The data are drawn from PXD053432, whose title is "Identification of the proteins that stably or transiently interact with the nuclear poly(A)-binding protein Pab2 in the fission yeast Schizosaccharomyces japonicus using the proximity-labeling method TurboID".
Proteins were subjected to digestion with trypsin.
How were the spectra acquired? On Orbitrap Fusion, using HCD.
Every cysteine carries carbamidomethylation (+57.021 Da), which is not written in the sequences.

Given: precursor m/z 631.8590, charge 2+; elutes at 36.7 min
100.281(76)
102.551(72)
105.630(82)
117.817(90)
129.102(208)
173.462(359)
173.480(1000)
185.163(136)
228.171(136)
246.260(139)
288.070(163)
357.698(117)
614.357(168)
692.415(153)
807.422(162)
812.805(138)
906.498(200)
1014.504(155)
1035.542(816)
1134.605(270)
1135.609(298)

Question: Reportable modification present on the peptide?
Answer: No, nothing to report.

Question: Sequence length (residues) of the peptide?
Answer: It contains 10 residues.

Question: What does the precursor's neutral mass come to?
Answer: Result 1261.703 Da; calc: (m/z − 1.00728) × 2.

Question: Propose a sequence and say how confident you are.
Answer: KVEVDYLLQR
Conf.: 99%

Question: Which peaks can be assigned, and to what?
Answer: b2 228.171, y5 692.415, y6 807.422, y7 906.498, y8 1035.542, y9 1134.605, y9+i 1135.609